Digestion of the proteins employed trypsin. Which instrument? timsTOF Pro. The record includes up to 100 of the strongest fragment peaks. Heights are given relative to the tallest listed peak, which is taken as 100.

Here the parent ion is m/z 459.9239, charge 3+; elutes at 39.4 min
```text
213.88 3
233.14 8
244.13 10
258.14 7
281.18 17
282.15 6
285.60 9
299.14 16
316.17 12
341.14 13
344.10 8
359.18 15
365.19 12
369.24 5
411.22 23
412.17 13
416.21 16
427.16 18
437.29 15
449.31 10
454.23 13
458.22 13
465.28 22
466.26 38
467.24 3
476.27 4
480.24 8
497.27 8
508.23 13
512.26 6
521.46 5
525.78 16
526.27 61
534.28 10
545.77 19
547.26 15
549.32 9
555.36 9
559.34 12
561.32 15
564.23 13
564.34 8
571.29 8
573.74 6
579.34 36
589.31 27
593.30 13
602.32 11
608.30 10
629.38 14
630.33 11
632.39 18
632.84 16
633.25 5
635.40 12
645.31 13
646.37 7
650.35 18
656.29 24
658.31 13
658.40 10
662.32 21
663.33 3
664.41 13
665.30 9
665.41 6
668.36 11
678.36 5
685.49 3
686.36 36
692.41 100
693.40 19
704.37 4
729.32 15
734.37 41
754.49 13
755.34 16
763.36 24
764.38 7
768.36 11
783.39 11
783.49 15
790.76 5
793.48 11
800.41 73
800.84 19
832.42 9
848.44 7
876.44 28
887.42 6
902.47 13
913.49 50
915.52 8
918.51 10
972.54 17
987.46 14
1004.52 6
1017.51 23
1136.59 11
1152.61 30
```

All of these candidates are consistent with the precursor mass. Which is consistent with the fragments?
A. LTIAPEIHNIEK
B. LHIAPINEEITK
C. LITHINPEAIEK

Candidate C, LITHINPEAIEK. The b and y ions that match come to 2 for A, 1 for B and 10 for C.

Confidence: almost certain
Marked peaks:
| m/z | ion |
|---|---|
| 233.14 | b4++ |
| 258.14 | y2-H2O |
| 341.14 | internal-NPE |
| 365.19 | internal-HIN |
| 411.22 | internal-PEAI |
| 465.28 | b4 |
| 525.78 | y9++ |
| 571.29 | y5-H2O |
| 589.31 | y5 |
| 632.84 | y11++ |
| 668.36 | y6-H2O |
| 686.36 | y6 |
| 692.41 | b6 |
| 783.39 | y7-NH3 |
| 800.41 | y7 |
| 913.49 | y8 |
| 918.51 | b8 |